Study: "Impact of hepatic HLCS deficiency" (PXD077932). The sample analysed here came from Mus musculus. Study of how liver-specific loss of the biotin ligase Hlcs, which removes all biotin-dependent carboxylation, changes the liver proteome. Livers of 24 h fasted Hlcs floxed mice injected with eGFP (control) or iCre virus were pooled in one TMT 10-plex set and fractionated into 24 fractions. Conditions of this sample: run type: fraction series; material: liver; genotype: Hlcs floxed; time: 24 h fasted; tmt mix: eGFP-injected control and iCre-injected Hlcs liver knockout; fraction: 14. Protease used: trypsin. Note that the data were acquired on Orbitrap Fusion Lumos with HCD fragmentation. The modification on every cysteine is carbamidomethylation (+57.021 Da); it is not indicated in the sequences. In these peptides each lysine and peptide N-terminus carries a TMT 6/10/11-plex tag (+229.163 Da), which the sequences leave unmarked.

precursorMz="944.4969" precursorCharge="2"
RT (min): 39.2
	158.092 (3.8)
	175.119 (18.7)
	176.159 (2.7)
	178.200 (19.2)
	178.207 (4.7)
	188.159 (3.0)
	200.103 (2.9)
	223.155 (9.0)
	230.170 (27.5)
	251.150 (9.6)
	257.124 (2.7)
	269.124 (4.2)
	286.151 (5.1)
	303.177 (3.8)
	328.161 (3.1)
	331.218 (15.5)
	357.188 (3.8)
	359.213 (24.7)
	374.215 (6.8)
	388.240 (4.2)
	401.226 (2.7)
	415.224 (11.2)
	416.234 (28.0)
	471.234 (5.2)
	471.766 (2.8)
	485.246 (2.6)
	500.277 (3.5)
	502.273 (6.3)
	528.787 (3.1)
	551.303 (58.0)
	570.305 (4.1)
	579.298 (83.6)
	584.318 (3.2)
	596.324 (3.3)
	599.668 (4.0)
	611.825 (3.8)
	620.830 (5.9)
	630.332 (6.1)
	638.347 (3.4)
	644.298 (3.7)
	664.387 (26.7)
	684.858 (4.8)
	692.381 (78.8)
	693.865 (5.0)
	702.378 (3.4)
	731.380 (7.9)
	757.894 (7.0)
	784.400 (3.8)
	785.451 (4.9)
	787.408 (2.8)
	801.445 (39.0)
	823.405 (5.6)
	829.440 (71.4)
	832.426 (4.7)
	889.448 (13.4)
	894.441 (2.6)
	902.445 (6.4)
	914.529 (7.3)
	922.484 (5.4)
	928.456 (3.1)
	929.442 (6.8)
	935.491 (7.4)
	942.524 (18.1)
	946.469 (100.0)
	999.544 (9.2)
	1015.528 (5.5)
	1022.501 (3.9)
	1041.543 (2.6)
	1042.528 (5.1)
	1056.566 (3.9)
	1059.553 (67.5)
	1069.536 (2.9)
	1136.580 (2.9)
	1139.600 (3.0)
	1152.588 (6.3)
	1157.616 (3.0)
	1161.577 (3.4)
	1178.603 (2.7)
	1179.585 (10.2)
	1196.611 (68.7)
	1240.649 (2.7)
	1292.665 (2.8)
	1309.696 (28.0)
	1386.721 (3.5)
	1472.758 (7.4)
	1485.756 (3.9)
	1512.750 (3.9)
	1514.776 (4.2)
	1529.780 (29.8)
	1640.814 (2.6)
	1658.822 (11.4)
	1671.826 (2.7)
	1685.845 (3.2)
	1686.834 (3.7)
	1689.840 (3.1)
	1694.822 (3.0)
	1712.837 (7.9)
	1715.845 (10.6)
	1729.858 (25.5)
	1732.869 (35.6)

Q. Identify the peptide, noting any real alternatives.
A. {"EGYLHIGGTTQQAQR": "99%"}

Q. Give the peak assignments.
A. y1 at 175.119; y2 at 303.177; y3 at 374.215; y4 at 502.273; y5 at 630.332; y6 at 731.380; y7 at 832.426; y8 at 889.448; y9 at 946.469; y10 at 1059.553; y11 at 1196.611; y12 at 1309.696; y13 at 1472.758; y14 at 1529.780; b1 at 359.213; b2 at 416.234; b3 at 579.298; b4 at 692.381; b5 at 829.440; b6 at 942.524; b7 at 999.544; b7++ at 500.277; b8 at 1056.566; b8++ at 528.787; b9 at 1157.616; b11 at 1386.721; b11++ at 693.865; b12 at 1514.776; b12++ at 757.894; y1-NH3 at 158.092; y2-NH3 at 286.151; y3-NH3 at 357.188; y4-NH3 at 485.246; y9-H2O at 928.456; y9-NH3 at 929.442; y10-H2O at 1041.543; y10-NH3 at 1042.528; y11-H2O at 1178.603; y11-NH3 at 1179.585; y12-NH3 at 1292.665; y14-NH3 at 1512.750; b9-H2O at 1139.600; b9-H2O++ at 570.305; b10-H2O at 1240.649; b10-H2O++ at 620.830; b11-H2O++ at 684.858; b13-H2O++ at 784.400; a1 at 331.218; a2 at 388.240; a3 at 551.303; a4 at 664.387; a5 at 801.445; a6 at 914.529; prec-H2O++ at 935.491; int(QA) at 200.103; int(LH-CO) at 223.155; int(LH) at 251.150; int(QQ) at 257.124; int(QQA) at 328.161; int(GYLH) at 471.234; intact tag at 230.170

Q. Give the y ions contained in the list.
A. y1, y2, y3, y4, y5, y6, y7, y8, y9, y10, y11, y12, y13 and y14.

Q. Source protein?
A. Carboxylesterase 1F (Ces1f, Q91WU0), residues 522 to 536.

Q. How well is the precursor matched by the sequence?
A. The calculated m/z comes out at 944.4974, for an error of -0.5 ppm.